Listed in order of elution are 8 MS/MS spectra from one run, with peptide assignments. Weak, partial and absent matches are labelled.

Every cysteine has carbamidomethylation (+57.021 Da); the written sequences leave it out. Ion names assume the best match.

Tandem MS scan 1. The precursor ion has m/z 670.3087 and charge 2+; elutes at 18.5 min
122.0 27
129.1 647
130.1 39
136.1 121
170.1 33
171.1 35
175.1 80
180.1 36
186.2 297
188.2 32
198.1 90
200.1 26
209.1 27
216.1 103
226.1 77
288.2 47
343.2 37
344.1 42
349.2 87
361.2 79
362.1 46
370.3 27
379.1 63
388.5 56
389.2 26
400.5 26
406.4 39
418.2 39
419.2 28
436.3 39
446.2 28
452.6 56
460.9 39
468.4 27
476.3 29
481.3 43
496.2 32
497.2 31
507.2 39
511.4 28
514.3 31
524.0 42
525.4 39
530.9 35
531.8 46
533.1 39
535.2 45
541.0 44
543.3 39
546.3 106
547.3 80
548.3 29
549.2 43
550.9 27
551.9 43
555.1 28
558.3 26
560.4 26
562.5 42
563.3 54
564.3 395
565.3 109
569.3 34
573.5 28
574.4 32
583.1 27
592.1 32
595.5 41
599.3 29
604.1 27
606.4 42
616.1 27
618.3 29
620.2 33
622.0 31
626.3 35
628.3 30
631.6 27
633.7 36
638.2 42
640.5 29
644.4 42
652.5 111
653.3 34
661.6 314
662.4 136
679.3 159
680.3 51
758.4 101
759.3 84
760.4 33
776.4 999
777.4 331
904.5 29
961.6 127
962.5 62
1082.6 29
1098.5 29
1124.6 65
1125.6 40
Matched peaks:
175.1,y1+ +R
507.2,y4+ +TCA
679.3,y6+ +N[Deamidated]G
776.4,y7+ +P
904.5,y8+ +K
961.6,y9+ +G
1124.6,y10+ +Y
216.1,b2+ +QS
379.1,b3+ +Y
436.3,b4+ +G
198.1,b2-H2O+
361.2,b3-H2O+
418.2,b4-H2O+
644.4,b6-NH3+
758.4,b7-H2O+
188.2,a2+
546.3,b5-H2O+ or y5-H2O+
564.3,y5+ or b5+
661.6,precursor-H2O++
136.1,immonium Y
680.3,y6+ iso1
777.4,y7+ iso1
962.5,y9+ iso1
1125.6,y10+ iso1
Potential peptides:
* QSYGKPN[Deamidated]GTCAR	80%

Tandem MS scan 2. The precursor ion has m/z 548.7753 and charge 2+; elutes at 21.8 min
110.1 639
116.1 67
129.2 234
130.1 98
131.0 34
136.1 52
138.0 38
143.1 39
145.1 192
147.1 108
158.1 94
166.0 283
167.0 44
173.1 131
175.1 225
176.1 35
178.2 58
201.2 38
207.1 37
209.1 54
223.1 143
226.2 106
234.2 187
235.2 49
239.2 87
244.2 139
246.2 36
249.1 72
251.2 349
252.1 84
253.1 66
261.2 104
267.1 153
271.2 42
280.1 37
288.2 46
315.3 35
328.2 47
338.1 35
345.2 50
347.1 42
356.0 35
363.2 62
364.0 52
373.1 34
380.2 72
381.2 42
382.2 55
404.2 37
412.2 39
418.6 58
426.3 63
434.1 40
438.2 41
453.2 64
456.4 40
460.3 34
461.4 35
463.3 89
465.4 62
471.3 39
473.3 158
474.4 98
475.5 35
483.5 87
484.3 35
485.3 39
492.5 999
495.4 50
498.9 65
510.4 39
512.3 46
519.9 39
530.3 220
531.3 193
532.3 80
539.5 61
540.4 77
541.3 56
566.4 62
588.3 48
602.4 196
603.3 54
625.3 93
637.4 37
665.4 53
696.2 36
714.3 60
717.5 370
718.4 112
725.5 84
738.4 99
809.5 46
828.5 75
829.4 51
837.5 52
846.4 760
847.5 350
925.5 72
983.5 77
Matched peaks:
175.1,y1+ +R
288.2,y2+ +L
473.3,y4+ +QG
602.4,y5+ +E
717.5,y6+ +D
846.4,y7+ +E
983.5,y8+ +H
492.5,y8++
251.2,b2+ +IH
380.2,b3+ +E
495.4,b4+ +D
809.5,b7+ +EQG
158.1,y1-NH3+
271.2,y2-NH3+
328.2,y3-NH3+
828.5,y7-H2O+
223.1,a2+
110.1,immonium H
603.3,y5+ iso1
718.4,y6+ iso1
847.5,y7+ iso1
Potential peptides:
* IHEDEQGLR	99%
Mods: none | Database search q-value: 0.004

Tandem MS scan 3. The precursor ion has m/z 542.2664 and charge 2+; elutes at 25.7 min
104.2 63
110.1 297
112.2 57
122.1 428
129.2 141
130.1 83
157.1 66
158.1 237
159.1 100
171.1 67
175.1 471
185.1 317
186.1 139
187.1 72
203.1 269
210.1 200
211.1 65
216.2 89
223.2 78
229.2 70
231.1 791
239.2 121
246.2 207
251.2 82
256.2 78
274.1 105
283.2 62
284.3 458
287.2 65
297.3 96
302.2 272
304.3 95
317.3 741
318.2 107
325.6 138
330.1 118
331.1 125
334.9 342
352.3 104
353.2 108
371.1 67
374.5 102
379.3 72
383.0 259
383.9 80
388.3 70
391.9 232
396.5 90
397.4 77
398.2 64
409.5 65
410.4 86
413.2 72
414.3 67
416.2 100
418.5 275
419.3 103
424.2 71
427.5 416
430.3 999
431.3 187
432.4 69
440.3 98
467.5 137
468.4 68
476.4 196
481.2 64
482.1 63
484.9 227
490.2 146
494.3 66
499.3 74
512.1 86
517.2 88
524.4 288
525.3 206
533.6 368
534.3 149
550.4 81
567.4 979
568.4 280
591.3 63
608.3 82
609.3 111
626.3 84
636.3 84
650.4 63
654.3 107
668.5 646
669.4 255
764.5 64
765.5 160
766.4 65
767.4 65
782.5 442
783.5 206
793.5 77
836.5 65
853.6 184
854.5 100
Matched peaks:
175.1,y1+ +R
246.2,y2+ +A
317.3,y3+ +A
430.3,y4+ +L
567.4,y5+ +H
284.3,y5++
668.5,y6+ +T
334.9,y6++
782.5,y7+ +N
391.9,y7++
853.6,y8+ +A
427.5,y8++
484.9,y9++ +D
231.1,b2+ +DD
302.2,b3+ +A
416.2,b4+ +N
517.2,b5+ +T
654.3,b6+ +H
767.4,b7+ +L
157.1,y1-H2O+
158.1,y1-NH3+
229.2,y2-NH3+
550.4,y5-NH3+
650.4,y6-H2O+
764.5,y7-H2O+
765.5,y7-NH3+
836.5,y8-NH3+
499.3,b5-H2O+
636.3,b6-H2O+
203.1,a2+
274.1,a3+
388.3,a4+
533.6,precursor-H2O++
110.1,immonium H
431.3,y4+ iso1
568.4,y5+ iso1
669.4,y6+ iso1
766.4,y7-NH3+ iso1
783.5,y7+ iso1
854.5,y8+ iso1
Potential peptides:
* DDANTHLAAR	99%
Mods: none | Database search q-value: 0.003

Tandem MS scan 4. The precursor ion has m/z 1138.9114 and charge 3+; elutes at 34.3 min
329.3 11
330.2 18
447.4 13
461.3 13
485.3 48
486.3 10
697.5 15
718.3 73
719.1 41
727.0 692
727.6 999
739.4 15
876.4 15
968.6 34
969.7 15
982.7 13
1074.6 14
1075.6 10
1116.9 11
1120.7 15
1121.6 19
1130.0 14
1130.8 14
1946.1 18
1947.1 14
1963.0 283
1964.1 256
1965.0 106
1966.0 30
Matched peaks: no assignments
Potential peptides: no reliable match

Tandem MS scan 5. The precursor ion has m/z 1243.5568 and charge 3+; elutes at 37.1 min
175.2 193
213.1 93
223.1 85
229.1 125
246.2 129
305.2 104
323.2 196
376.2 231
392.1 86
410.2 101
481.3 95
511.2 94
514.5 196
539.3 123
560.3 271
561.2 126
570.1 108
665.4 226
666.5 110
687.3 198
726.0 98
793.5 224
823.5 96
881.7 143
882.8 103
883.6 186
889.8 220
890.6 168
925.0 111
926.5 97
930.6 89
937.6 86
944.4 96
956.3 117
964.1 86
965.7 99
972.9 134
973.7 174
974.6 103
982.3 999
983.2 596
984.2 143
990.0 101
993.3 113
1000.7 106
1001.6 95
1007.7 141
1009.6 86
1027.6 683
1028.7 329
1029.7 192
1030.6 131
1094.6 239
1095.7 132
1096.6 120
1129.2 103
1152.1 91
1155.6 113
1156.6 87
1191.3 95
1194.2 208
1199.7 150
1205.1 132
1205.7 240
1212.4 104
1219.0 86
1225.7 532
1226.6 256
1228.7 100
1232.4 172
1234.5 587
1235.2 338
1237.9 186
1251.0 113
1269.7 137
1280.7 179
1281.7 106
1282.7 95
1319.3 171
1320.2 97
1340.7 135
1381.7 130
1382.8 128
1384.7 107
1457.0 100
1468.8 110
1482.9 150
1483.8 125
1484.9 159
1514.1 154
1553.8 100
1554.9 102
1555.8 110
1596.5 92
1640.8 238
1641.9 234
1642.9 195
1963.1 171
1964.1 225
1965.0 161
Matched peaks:
175.2,y1+ +R
665.4,y5+
793.5,y6+ +Q
930.6,y7+ +H
1027.6,y8+ +P
514.5,y8++
1155.6,y9+ +Q
1269.7,y10+ +N
1340.7,y11+ +A
1468.8,y12+ +Q
937.6,y15++ +YNQ
1194.2,y19++
1251.0,y20++ +N
1514.1,y24++
213.1,b2+ +DP
376.2,b3+ +Y
539.3,b4+ +Y
944.4,b7+ +YNQ
1228.7,b9+ +FH
1009.6,y8-H2O+
926.5,b7-H2O+
1237.9,precursor-H2O+++
666.5,y5+ iso1
1028.7,y8+ iso1
1156.6,y9+ iso1
Potential peptides:
* DPYYYNQFHNQ[Deamidated]QQQYNQQANQPHQSQQFR	20%
* DPYYYNQFHNQQQQYNQQANQPHQSQQFR picked at isotope +1	20%
* DPYYYNQFHN[Deamidated]QQQQYNQQANQPHQSQQFR	15%
* DPYYYNQFHNQQQ[Deamidated]QYNQQANQPHQSQQFR	15%

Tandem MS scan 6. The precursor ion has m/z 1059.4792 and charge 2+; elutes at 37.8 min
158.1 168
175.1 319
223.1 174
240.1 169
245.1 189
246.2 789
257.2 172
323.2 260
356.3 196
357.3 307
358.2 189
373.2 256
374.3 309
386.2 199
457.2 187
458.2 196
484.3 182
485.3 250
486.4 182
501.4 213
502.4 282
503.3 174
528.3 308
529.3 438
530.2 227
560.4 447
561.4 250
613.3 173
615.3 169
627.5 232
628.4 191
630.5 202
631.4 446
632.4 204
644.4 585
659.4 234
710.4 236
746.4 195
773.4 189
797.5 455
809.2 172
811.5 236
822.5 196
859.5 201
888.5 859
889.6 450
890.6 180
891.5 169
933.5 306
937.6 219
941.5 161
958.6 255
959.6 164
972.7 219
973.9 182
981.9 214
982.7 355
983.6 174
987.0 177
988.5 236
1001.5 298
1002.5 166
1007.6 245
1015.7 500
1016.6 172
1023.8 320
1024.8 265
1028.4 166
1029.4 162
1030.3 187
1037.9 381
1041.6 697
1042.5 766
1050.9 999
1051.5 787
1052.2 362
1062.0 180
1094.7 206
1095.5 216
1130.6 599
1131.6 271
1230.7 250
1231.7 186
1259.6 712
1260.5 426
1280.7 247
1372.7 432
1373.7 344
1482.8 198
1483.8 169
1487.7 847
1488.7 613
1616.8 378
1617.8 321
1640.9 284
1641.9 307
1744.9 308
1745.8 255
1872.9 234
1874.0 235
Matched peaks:
246.2,y2+ +VK
374.3,y3+ +Q
502.4,y4+ +Q
631.4,y5+ +E
746.4,y6+ +D
859.5,y7+ +L
988.5,y8+ +E
1230.7,y10+ +LE
529.3,b4+
644.4,b5+ +N[Deamidated]
773.4,b6+ +E
888.5,b7+ +D
1001.5,b8+ +L
1130.6,b9+ +E
1259.6,b10+ +E
630.5,b10++
1372.7,b11+ +L
1487.7,b12+ +D
1616.8,b13+ +E
809.2,b13++
1744.9,b14+ +Q
1872.9,b15+ +Q
356.3,y3-H2O+
357.3,y3-NH3+
484.3,y4-H2O+
613.3,y5-H2O+
627.5,b5-NH3+
501.4,a4+
1050.9,precursor-H2O++
632.4,y5+ iso1
889.6,b7+ iso1
1002.5,b8+ iso1
1131.6,b9+ iso1
1231.7,y10+ iso1
1260.5,b10+ iso1
1373.7,b11+ iso1
1488.7,b12+ iso1
1617.8,b13+ iso1
1745.8,b14+ iso1
1874.0,b15+ iso1
Potential peptides:
* RNEEN[Deamidated]EDLEELDEQQVK	65%
* RN[Deamidated]EENEDLEELDEQQVK	20%
The doubt is over which residue is modified.

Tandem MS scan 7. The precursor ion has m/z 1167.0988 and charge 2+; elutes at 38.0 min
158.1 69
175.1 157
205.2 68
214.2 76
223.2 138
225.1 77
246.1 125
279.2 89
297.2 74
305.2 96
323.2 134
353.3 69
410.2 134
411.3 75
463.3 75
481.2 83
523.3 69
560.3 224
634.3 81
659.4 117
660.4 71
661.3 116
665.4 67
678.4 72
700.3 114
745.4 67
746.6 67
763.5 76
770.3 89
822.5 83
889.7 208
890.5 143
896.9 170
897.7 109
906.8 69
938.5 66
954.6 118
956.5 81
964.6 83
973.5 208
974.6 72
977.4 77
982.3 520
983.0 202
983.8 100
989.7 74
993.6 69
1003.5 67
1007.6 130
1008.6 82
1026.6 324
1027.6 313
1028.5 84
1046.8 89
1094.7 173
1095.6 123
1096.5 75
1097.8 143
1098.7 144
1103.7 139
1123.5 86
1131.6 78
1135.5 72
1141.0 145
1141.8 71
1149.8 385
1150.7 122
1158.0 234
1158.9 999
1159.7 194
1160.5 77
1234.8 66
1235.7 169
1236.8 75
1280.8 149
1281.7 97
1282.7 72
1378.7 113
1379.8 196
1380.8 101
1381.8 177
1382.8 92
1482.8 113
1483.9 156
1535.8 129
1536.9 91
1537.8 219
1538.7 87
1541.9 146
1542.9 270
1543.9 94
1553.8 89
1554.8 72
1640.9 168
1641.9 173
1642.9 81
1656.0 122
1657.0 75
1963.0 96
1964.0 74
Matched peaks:
175.1,y1+ +R
560.3,y4+ +QQE
1026.6,y8+
1097.8,y9+ +A
1234.8,y10+ +H
1378.7,y12+ +GS
1541.9,y13+ +Y
989.7,y17++
678.4,b6+
954.6,b8+ +LY
1098.7,b10+ +GS
1235.7,b11+ +H
158.1,y1-NH3+
225.1,b2-NH3+
523.3,b5-H2O+
661.3,b6-NH3+
993.6,b9-H2O+
214.2,a2+
763.5,a7+
1158.0,precursor-H2O++
1236.8,b11+ iso1
Potential peptides:
* QILADHLYGSHAPLQQQQER picked at isotope +1	98%
Mods: none | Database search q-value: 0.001

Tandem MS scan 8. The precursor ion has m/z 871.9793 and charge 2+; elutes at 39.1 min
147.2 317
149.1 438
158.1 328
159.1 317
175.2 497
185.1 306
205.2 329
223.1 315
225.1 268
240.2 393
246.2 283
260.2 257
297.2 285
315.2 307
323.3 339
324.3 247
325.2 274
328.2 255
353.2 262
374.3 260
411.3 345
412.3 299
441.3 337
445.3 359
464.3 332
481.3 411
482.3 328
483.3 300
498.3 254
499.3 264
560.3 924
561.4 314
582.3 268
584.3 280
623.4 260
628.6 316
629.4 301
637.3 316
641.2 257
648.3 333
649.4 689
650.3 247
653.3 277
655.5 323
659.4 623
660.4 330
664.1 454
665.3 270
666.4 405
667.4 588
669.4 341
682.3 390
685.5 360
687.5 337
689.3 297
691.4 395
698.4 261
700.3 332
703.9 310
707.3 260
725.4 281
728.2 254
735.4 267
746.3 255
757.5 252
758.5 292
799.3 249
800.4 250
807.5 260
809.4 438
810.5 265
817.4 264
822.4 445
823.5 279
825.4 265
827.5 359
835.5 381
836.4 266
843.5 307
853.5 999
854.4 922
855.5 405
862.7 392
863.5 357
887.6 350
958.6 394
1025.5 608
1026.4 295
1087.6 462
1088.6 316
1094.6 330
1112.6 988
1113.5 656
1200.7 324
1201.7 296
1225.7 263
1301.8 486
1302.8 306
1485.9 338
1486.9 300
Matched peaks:
147.2,y1+ +K
260.2,y2+ +L
374.3,y3+ +N
445.3,y4+ +A
687.5,y6+ +NQ
887.6,y8+ +AE
958.6,y9+ +A
1087.6,y10+ +E
1200.7,y11+ +L
1301.8,y12+ +T
1485.9,y14+ +AL
807.5,y15++ +Q
328.2,b3+ +KQA
441.3,b4+ +L
655.5,b6+ +TL
669.4,y6-H2O+
240.2,b2-NH3+
862.7,precursor-H2O++
1088.6,y10+ iso1
1201.7,y11+ iso1
1302.8,y12+ iso1
1486.9,y14+ iso1
Potential peptides:
* KQALTLEAAENQANLK picked at isotope +1	99%
Mods: none | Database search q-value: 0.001

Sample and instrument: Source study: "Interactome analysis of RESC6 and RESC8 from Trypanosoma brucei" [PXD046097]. Derived from Trypanosoma brucei. The sample: strain: procyclic form 29-13; material: mitochondrial extract; extract: streptavidin pulldown of biotinylated proteins; genotype: RESC8-TurboID, RESC14 RNAi. Proteins were cut into peptides with trypsin. The fragmentation method was HCD, and the measurements were made on Orbitrap Fusion Lumos. Fragments were measured at unit resolution, so match them within 0.5 m/z.